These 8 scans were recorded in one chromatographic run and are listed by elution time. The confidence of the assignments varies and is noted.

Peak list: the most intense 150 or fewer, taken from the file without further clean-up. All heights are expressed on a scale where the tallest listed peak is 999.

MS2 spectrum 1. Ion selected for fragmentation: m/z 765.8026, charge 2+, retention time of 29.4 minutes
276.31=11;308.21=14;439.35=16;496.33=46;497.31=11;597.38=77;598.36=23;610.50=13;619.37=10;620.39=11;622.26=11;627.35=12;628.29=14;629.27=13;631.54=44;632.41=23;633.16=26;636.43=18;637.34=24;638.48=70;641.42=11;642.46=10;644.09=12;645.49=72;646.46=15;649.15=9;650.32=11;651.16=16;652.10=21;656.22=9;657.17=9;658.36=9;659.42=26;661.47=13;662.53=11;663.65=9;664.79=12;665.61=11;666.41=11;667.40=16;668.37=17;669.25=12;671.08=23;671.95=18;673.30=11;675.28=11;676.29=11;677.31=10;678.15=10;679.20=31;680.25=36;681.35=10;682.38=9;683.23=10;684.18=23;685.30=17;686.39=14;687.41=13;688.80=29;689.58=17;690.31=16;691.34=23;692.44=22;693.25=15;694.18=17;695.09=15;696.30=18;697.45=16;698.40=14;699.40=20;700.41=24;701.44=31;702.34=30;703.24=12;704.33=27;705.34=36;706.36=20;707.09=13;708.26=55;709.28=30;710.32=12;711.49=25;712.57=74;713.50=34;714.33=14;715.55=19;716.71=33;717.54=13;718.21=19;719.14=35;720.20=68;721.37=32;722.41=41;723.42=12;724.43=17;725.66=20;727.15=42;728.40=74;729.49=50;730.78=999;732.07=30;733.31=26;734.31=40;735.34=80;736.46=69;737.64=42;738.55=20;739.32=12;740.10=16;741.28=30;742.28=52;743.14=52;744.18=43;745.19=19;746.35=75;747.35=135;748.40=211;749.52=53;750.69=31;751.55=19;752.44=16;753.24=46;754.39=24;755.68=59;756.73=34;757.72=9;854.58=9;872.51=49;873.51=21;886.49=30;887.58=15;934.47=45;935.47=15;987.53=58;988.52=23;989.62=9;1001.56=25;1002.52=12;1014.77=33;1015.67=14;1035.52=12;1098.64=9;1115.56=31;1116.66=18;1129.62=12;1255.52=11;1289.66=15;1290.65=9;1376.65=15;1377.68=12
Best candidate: GPSC[+71.0371]QDC[+57.0215]DTGYTR
ID confidence: 0.40
Fragment ions: 496.33 y4, 497.31 y4 M+1, 597.38 y5, 598.36 y5 M+1, 659.42 b6, 712.57 y6, 713.50 y6 M+1, 872.51 y7, 873.51 y7 M+1, 934.47 b8, 935.47 b8 M+1, 987.53 y8, 988.52 y8 M+1, 1115.56 y9, 1116.66 y9 M+1

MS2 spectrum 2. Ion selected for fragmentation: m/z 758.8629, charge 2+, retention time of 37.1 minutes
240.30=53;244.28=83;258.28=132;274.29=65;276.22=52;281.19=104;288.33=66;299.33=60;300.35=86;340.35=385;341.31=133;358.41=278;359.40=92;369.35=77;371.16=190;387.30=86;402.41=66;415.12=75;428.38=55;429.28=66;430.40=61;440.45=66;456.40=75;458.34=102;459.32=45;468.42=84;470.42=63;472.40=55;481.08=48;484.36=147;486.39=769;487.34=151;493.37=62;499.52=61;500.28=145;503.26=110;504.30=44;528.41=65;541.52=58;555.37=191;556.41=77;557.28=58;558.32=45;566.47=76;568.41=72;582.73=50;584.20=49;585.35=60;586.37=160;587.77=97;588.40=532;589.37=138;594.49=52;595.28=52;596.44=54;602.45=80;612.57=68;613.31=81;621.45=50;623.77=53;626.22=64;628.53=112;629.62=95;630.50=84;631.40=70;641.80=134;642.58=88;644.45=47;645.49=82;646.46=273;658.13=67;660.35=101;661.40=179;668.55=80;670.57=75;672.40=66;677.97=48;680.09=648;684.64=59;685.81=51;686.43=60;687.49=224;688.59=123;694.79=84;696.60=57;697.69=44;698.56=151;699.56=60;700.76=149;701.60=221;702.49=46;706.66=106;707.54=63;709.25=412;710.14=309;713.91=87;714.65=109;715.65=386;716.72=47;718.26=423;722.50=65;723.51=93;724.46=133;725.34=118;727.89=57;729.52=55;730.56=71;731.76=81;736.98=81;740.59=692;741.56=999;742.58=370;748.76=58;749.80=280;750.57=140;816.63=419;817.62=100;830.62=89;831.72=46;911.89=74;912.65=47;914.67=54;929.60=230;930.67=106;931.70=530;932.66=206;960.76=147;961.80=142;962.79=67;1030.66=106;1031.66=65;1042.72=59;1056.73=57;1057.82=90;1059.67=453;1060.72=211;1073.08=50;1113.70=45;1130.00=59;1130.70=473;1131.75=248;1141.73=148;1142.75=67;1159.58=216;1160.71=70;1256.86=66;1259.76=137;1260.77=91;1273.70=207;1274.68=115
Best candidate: SAVEAQN[+0.9840]EVTENPK
ID confidence: 0.98
Molecular formula: C62H101N17O27
Protein match: Leucine-rich repeat flightless-interacting protein 1 (LRRFIP1, Q32MZ4)
Protein positions: 618-631
Residues the ladder does not order: P13-K14
Fragment ions: 240.30 b3-H2O, 244.28 y2, 258.28 b3, 340.35 y3-H2O, 358.41 y3, 369.35 b4-H2O, 387.30 b4, 440.45 b5-H2O, 458.34 b5, 470.42 y4-NH3, 568.41 b6-H2O, 586.37 b6, 588.40 y5, 589.37 y5 M+1, 680.09 y12++, 687.49 y6, 688.59 y6 M+1, 701.60 b7, 702.49 b7 M+1, 715.65 y13++, 816.63 y7, 817.62 y7 M+1, 830.62 b8, 831.72 b8 M+1, 929.60 b9, 930.67 b9 M+1, 931.70 y8, 932.66 y8 M+1, 1030.66 b10, 1031.66 b10 M+1, 1059.67 y9, 1060.72 y9 M+1, 1113.70 y10-NH3, 1130.70 y10, 1131.75 y10 M+1, 1141.73 b11-H2O, 1159.58 b11, 1160.71 b11 M+1, 1259.76 y11, 1260.77 y11 M+1, 1273.70 b12, 1274.68 b12 M+1

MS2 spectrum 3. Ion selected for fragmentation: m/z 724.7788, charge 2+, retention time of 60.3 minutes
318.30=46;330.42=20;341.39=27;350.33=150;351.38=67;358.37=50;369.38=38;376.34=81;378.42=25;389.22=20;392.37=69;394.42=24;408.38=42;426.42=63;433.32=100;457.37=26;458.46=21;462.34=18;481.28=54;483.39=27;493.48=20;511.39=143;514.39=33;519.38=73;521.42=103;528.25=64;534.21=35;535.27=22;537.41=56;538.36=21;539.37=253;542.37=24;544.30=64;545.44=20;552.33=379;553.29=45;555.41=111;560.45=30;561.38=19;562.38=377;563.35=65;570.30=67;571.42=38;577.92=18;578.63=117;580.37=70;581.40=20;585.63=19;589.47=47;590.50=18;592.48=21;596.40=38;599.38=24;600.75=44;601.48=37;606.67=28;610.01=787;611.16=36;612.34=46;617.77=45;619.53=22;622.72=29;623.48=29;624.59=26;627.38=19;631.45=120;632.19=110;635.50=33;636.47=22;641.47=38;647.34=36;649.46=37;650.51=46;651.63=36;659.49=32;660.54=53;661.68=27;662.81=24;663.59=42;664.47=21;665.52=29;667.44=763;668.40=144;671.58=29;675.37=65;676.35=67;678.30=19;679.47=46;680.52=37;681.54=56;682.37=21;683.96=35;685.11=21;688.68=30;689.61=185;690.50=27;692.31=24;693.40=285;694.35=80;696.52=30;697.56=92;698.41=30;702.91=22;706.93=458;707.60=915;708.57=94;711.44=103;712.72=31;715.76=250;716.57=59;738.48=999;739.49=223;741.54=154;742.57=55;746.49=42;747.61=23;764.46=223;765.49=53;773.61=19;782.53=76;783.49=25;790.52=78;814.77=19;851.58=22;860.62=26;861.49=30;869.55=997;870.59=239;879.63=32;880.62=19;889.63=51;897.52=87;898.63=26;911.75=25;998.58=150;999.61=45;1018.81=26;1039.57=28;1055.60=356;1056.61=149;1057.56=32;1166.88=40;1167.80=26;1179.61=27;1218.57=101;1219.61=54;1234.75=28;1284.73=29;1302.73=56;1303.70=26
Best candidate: ETYGEMADC[+57.0215]C[+71.0371]AK
ID confidence: 0.75
Fragment ions: 376.34 b3-H2O, 392.37 y3, 394.42 b3, 433.32 b4-H2O, 552.33 y4, 553.29 y4 M+1, 562.38 b5-H2O, 563.35 b5-H2O M+1, 580.37 b5, 581.40 b5 M+1, 610.01 y10++, 649.46 y5-H2O, 667.44 y5, 668.40 y5 M+1, 693.40 b6-H2O, 694.35 b6-H2O M+1, 711.44 b6, 715.76 precursor-H2O++, 738.48 y6, 739.49 y6 M+1, 764.46 b7-H2O, 765.49 b7-H2O M+1, 782.53 b7, 783.49 b7 M+1, 869.55 y7, 870.59 y7 M+1, 897.52 b8, 898.63 b8 M+1, 998.58 y8, 999.61 y8 M+1, 1039.57 b9-H2O, 1055.60 y9, 1056.61 y9 M+1, 1218.57 y10, 1219.61 y10 M+1

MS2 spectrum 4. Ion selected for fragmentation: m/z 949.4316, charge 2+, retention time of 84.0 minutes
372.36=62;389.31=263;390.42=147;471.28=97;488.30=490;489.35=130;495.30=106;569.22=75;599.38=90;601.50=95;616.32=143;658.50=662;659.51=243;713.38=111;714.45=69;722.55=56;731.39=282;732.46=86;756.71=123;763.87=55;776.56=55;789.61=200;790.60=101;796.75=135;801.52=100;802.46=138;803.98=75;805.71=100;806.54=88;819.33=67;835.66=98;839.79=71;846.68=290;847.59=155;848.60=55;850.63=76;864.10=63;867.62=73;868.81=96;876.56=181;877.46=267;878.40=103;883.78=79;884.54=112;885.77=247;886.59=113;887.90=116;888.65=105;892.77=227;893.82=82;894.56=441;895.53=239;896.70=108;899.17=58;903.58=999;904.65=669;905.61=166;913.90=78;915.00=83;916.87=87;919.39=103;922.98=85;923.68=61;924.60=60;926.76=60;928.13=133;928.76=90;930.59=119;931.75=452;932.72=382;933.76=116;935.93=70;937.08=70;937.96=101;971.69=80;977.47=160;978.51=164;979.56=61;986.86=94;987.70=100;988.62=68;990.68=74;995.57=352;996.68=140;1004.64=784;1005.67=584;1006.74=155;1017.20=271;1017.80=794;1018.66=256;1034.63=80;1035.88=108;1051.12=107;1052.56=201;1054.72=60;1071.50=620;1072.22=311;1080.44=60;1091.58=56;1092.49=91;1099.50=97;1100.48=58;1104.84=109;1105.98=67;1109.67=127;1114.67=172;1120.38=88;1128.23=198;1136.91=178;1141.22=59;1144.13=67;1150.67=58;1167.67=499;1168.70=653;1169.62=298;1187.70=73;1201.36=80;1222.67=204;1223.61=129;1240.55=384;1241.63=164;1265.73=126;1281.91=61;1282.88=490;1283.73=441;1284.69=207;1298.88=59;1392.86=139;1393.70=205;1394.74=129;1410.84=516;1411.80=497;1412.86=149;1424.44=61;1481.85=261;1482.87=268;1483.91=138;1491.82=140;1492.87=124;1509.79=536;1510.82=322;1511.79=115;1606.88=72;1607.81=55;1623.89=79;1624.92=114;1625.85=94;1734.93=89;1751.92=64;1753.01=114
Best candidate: GGC[+71.0371]QAQDYTGGMGIVNGAK
ID confidence: 0.70
Fragment ions: 372.36 y4-NH3, 389.31 y4, 471.28 b5-NH3, 488.30 b5 or y5, 599.38 b6-NH3, 601.50 y6, 616.32 b6, 658.50 y7, 659.51 y7 M+1, 713.38 b7-H2O, 731.39 b7, 732.46 b7 M+1, 789.61 y8, 790.60 y8 M+1, 805.71 y16++, 846.68 y9, 847.59 y9 M+1, 877.46 b8-NH3, 878.40 b8-NH3 M+1, 892.77 y17++, 894.56 b8, 895.53 b8 M+1, 903.58 y10, 904.65 y10 M+1, 977.47 b9-H2O, 978.51 b9-NH3, 979.56 b9-NH3 M+1, 995.57 b9, 996.68 b9 M+1, 1004.64 y11, 1005.67 y11 M+1, 1052.56 b10, 1091.58 b11-H2O, 1092.49 b11-NH3, 1109.67 b11, 1150.67 y12-NH3, 1167.67 y12, 1222.67 b12-H2O, 1240.55 b12, 1241.63 b12 M+1, 1265.73 y13-NH3, 1282.88 y13, 1283.73 y13 M+1, 1393.70 b14-NH3, 1394.74 b14-NH3 M+1, 1410.84 y14, 1411.80 y14 M+1, 1481.85 y15, 1482.87 y15 M+1, 1491.82 b15-H2O, 1492.87 b15-H2O M+1, 1509.79 b15, 1510.82 b15 M+1, 1606.88 b16-NH3, 1607.81 b16-NH3 M+1, 1623.89 b16, 1751.92 b18

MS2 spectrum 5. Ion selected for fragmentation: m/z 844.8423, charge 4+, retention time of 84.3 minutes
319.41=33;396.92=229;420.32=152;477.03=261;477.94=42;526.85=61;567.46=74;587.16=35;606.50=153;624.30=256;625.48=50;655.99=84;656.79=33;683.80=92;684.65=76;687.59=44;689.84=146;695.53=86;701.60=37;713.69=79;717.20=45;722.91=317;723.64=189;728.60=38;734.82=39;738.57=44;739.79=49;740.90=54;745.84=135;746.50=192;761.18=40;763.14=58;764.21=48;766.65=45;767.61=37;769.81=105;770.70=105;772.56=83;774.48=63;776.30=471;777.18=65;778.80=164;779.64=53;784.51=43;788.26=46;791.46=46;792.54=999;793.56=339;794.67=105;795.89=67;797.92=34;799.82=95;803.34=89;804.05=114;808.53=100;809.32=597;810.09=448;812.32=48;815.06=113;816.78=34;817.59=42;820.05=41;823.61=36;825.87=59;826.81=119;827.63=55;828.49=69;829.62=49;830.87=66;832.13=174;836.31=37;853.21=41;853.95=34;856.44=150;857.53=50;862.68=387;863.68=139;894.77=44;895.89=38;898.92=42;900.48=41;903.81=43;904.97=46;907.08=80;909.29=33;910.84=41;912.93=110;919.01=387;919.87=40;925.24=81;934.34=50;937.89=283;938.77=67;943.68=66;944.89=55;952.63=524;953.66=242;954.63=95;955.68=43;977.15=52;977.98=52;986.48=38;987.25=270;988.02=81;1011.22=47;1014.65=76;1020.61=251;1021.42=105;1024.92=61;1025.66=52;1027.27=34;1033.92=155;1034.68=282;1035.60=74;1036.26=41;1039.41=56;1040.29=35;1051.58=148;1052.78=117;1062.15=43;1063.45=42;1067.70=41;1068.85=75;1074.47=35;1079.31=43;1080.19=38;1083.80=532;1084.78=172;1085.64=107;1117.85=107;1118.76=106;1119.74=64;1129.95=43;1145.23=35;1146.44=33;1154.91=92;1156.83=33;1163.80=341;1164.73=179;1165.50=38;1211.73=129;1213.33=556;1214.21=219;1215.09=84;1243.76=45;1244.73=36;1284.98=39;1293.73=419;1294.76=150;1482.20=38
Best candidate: DRPC[+57.0215]QN[+0.9840]GGQC[+57.0215]HDSESSSYVC[+57.0215]VC[+57.0215]PAGFTGSR
ID confidence: 0.75
Not ruled out: DR[+0.9840]PC[+57.0215]QNGGQC[+57.0215]HDSESSSYVC[+57.0215]VC[+57.0215]PAGFTGSR (0.05); DRPC[+57.0215]Q[+0.9840]NGGQC[+57.0215]HDSESSSYVC[+57.0215]VC[+57.0215]PAGFTGSR (0.05)
Protein match: Basement membrane-specific heparan sulfate proteoglycan core protein (HSPG2, P98160)
Protein positions: 3850-3879
Fragment ions, taking the likeliest candidate: 319.41 y3, 396.92 y8++, 420.32 y4, 477.03 y9++, 567.46 y5, 624.30 y6, 625.48 y6 M+1, 655.99 y12++, 689.84 b18+++, 695.53 y7, 722.91 b19+++, 772.56 b6, 776.30 b20+++, 792.54 y8, 793.56 y8 M+1, 809.32 b21+++, 862.68 b22+++, 952.63 y9 or b17++, 1014.65 b9, 1033.92 b18++ or y19++, 1051.58 y10, 1083.80 b19++, 1163.80 b20++, 1211.73 y11, 1213.33 b21++

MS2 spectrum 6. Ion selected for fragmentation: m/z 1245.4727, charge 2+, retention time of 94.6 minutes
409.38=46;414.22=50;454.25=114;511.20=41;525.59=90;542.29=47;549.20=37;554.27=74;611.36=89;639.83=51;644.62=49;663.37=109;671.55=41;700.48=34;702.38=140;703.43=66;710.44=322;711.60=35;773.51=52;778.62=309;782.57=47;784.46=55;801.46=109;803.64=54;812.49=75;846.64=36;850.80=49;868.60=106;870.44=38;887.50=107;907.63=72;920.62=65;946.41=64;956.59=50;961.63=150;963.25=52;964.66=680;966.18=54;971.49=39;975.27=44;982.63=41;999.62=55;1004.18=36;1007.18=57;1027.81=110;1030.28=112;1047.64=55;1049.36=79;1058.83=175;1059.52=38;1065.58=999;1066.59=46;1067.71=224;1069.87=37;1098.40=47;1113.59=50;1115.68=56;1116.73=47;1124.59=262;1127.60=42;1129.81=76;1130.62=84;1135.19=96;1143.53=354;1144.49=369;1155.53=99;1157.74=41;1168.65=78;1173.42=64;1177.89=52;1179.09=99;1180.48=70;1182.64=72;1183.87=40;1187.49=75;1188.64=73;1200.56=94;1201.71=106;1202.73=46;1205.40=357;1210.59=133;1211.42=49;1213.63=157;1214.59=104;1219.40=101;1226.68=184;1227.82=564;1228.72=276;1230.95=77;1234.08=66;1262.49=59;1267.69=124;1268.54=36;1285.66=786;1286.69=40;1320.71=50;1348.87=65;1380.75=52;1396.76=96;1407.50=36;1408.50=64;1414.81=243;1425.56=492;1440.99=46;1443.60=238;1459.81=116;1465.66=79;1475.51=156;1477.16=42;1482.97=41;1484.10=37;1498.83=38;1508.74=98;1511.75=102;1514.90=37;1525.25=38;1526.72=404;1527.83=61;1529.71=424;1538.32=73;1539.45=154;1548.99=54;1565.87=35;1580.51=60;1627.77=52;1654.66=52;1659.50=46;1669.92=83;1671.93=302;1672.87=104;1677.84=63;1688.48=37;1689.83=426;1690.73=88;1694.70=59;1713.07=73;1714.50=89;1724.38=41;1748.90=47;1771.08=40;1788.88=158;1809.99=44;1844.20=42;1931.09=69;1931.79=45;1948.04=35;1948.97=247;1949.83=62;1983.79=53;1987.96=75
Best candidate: C[+57.0215]VNGQ[-17.0265]C[+57.0215]VC[+57.0215]DEGYTGEDC[+57.0215]SQLR
ID confidence: 0.50
Not ruled out: C[+57.0215]VN[-17.0265]GQC[+57.0215]VC[+57.0215]DEGYTGEDC[+57.0215]SQLR (0.20)
Fragment ions, taking the likeliest candidate: 414.22 b4-NH3, 542.29 b5, 663.37 y5, 702.38 b6, 703.43 b6 M+1, 773.51 a7, 778.62 y6, 784.46 b7-NH3, 801.46 b7, 907.63 y7, 961.63 b8, 964.66 y8, 1047.64 y9-H2O, 1059.52 b9-NH3, 1065.58 y9, 1066.59 y9 M+1, 1187.49 b10-H2O, 1205.40 b10, 1210.59 y10-H2O, 1211.42 y10-H2O M+1, 1262.49 b11, 1267.69 y11-H2O, 1268.54 y11-H2O M+1, 1285.66 y11, 1286.69 y11 M+1, 1396.76 y12-H2O, 1414.81 y12, 1425.56 b12, 1508.74 b13-H2O, 1511.75 y13-H2O, 1526.72 b13, 1527.83 b13 M+1, 1529.71 y13, 1689.83 y14, 1690.73 y14 M+1, 1694.70 b15-H2O, 1788.88 y15, 1948.97 y16, 1949.83 y16 M+1, 1987.96 b17

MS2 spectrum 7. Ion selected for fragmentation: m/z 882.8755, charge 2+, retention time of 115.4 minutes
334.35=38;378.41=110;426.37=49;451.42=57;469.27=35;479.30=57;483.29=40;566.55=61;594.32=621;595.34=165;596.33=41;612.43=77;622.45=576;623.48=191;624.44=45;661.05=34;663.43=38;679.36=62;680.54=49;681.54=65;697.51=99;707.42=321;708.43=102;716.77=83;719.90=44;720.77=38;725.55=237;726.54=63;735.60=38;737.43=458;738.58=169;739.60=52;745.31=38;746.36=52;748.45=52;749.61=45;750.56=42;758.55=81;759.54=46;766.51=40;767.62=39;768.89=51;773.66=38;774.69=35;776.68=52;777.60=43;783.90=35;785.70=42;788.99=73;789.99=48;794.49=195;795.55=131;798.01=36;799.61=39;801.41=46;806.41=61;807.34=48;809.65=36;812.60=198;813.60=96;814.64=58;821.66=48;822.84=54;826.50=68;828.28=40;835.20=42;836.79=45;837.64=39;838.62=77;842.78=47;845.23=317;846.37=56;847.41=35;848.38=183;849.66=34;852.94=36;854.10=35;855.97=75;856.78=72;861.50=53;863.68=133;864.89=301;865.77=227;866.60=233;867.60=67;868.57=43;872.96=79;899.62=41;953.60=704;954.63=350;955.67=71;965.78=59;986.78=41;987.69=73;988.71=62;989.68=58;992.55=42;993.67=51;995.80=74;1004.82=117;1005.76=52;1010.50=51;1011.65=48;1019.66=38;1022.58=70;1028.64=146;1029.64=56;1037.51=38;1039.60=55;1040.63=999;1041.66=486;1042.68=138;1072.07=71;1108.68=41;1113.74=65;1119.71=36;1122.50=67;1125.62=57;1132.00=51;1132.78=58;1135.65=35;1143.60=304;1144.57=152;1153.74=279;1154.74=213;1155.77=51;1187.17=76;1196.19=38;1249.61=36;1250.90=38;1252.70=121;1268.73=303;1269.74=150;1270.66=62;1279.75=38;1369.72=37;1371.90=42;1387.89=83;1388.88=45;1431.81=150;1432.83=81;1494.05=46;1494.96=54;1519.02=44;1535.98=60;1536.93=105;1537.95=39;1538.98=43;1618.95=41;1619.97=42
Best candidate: EGFYDLSSEDPFGC[+71.0371]K
ID confidence: 0.70
Fragment ions: 334.35 b3, 378.41 y3, 479.30 b4-H2O, 594.32 b5-H2O, 595.34 b5-H2O M+1, 612.43 b5, 622.45 y5, 623.48 y5 M+1, 697.51 a6, 707.42 b6-H2O, 708.43 b6-H2O M+1, 716.77 y12++, 725.55 b6, 726.54 b6 M+1, 737.43 y6, 738.58 y6 M+1, 794.49 b7-H2O, 812.60 b7, 813.60 b7 M+1, 866.60 y7, 867.60 y7 M+1, 899.62 b8, 953.60 y8, 954.63 y8 M+1, 1010.50 b9-H2O, 1022.58 y9-H2O, 1028.64 b9, 1029.64 b9 M+1, 1040.63 y9, 1041.66 y9 M+1, 1125.62 b10-H2O, 1135.65 y10-H2O, 1143.60 b10, 1144.57 b10 M+1, 1153.74 y10, 1154.74 y10 M+1, 1268.73 y11, 1269.74 y11 M+1, 1369.72 b12-H2O, 1387.89 b12, 1388.88 b12 M+1, 1431.81 y12, 1432.83 y12 M+1

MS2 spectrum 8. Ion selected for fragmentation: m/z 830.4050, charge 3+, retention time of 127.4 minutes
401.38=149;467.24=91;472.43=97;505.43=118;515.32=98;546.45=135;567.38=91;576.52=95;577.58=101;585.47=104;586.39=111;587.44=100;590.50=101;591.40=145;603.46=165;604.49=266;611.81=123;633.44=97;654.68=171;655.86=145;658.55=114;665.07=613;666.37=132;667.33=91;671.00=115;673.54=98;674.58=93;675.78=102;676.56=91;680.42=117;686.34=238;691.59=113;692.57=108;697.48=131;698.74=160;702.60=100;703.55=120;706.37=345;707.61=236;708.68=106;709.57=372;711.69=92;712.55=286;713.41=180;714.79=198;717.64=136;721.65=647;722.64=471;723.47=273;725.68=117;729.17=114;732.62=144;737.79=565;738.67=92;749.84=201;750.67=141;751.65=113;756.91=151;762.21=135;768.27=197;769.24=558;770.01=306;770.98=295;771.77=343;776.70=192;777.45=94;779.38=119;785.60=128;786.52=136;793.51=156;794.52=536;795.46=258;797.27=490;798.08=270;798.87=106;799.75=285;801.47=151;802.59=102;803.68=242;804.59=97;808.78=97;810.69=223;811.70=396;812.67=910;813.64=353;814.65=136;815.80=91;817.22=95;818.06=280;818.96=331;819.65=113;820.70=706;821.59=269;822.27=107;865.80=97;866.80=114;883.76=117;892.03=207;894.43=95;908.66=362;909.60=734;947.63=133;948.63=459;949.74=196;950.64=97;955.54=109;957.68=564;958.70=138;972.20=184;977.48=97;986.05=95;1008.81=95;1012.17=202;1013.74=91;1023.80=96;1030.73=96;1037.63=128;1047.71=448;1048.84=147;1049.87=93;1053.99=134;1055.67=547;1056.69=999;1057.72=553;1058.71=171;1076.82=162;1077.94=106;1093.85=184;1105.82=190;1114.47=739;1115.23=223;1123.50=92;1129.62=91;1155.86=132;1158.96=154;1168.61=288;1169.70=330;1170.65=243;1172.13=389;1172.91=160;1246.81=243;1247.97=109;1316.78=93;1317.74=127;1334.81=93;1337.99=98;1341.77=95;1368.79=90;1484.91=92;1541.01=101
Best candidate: TADQTSLHLVDFLVQ[+0.9840]NC[+57.0215]GNLDK
ID confidence: 0.40
Not ruled out: TADQTSLHLVDFLVQN[+0.9840]C[+57.0215]GNLDK (0.30); TADQTSLHLVDFLVQNC[+57.0215]GN[+0.9840]LDK (0.10)
Fragment ions, taking the likeliest candidate: 546.45 y5, 591.40 b11++, 665.07 b12++, 706.37 y6, 712.55 y12++ or b13-H2O++, 721.65 b13++, 1037.63 y18++, 1114.47 b20++, 1172.13 b21++

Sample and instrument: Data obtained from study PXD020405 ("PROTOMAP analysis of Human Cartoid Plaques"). Organism(s): Homo sapiens. The sample: material: carotid atherosclerotic plaque tissue; clinical group: carotid atherosclerosis; method: SDS-PAGE in-gel tryptic digest, label-free LC-MS/MS; fraction: gel band 3. Peptides were generated by digestion with trypsin. Ion dissociation was performed by CID. Fragment tolerance: 0.5 m/z.